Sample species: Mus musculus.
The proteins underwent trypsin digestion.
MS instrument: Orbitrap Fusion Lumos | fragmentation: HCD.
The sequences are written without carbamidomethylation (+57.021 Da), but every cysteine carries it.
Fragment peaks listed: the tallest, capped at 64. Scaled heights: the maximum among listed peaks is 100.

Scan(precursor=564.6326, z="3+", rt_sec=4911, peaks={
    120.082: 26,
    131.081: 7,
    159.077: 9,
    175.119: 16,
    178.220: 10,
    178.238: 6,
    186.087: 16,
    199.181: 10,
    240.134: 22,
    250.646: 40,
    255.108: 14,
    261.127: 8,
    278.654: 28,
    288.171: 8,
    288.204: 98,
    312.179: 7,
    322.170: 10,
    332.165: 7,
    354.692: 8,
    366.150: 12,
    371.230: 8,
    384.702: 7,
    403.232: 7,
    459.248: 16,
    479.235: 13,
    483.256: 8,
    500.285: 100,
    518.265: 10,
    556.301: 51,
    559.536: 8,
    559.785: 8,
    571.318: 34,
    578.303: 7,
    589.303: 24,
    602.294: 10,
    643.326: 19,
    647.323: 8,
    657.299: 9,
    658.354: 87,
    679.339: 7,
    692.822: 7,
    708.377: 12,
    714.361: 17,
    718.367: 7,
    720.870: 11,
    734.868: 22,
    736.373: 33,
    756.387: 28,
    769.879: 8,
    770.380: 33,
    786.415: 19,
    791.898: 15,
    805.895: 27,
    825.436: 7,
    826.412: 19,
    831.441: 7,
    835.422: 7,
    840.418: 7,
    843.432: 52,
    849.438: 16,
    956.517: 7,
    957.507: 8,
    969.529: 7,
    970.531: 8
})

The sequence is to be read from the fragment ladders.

The neutral mass is 1690.876 Da for the 3+ precursor at m/z 564.6326.

Beginning at water plus a proton (19.018), read the y ions from the C-terminus:
y1 175.119: +156.101 = R
y2 288.204: +113.085 = L/I
y3 403.232: +115.028 = D
y4 500.285: +97.053 = P
y5 571.318: +71.033 = A
y6 658.354: +87.036 = S
y7 786.415: +128.061 = Q
y8 843.432: +57.017 = G
y9 956.517: +113.085 = L/I
Final y -> MH+: 735.37 = a gap of unknown composition

Beginning at a proton (1.007), read the b ions from the N-terminus:
b2 159.077: +158.070 = possibly A + S, or G + T (order not shown)
b4 371.230: +212.153 = possibly L/I + V (order not shown)
b5 518.265: +147.035 = M(+15.99)
b6 589.303: +71.038 = A
b7 736.373: +147.070 = F

From these steps alone: <158.070><212.153>M(ox)AFLGQSAPDLR. Leu and Ile weigh the same, so both are written L.

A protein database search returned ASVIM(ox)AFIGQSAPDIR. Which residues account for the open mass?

158.070 Da is AS, whose residues add up to 158.069.
212.153 Da is VI, whose residues add up to 212.152.
Peptide mass: 1690.871 Da (calculated).

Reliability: almost certain
Labelled peaks: 500.285: y(4) | 288.204: y(2) | 658.354: y(6) | 843.432: y(8) | 250.646: y(4)^2+ | 571.318: y(5) | 736.373: b(7) | 120.082: Imm-F | 589.303: b(6) | 240.134: b(3)-H2O | 786.415: y(7) | 826.412: y(8)-NH3 | 175.119: y(1) | 186.087: internal GQ | 479.235: internal IM(ox)AF | 366.150: internal M(ox)AF | 708.377: a(7) | 518.265: b(5) | 159.077: b(2) | 483.256: y(4)-NH3 | 371.230: b(4) | 261.127: internal IM(ox) | 131.081: a(2) | 332.165: internal IM(ox)A | 718.367: b(7)-H2O | 384.702: y(7)-H2O^2+ | 831.441: b(8)-H2O | 403.232: y(3) | 956.517: y(9)